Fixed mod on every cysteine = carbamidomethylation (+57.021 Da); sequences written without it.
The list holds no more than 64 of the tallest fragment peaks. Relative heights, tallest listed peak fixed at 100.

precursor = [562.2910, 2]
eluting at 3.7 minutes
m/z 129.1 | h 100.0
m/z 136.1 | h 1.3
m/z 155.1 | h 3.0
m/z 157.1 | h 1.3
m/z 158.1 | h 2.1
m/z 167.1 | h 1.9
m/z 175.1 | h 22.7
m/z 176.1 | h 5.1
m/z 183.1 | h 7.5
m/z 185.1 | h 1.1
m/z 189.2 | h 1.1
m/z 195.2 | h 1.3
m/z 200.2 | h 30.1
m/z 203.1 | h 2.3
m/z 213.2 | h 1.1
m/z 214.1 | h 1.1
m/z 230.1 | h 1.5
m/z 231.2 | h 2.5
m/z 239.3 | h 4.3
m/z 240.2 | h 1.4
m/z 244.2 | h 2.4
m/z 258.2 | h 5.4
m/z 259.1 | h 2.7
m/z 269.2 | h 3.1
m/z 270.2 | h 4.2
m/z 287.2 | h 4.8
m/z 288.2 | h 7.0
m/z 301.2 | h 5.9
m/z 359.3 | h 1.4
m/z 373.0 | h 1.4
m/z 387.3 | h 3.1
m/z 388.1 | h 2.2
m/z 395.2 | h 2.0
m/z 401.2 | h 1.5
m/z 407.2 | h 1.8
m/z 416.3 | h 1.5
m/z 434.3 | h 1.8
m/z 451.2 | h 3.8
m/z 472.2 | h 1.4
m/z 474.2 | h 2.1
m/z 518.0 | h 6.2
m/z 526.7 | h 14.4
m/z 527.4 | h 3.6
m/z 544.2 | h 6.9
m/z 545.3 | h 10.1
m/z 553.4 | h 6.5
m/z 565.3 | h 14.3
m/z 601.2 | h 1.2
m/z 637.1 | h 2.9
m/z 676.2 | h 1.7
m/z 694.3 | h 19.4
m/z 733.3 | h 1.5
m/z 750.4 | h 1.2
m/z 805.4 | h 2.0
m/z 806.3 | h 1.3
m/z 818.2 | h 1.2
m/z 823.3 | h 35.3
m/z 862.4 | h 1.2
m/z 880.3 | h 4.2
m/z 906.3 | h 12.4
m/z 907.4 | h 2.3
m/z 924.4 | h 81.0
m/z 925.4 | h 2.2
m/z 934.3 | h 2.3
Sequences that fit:
#1 AKTEENYIR - firm
Precursor error: +0.5 ppm
Intensity explained: 55%
Backbone bonds with an ion: 8 of 8
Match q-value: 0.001
Interpreted peaks: 924.4 is y7; 823.3 is y6; 200.2 is b2; 175.1 is y1; 694.3 is y5; 526.7 is y8^2+; 565.3 is y4; 906.3 is y7-H2O; 183.1 is b2-NH3; 288.2 is y2; 553.4 is p-H2O^2+; 301.2 is b3; 270.2 is y2-H2O; 451.2 is y3; 925.4 is y7 iso1; 158.1 is y1-NH3

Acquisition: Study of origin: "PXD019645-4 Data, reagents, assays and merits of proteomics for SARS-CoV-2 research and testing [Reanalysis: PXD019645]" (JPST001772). Cell lysates digested, fractionated, analysed by LC-MS/MS on an Orbitrap Fusion Lumos. The sample was digested using trypsin. The measurements were made on Orbitrap Fusion Lumos. Low-resolution MS/MS; allow 0.5 m/z on fragment masses.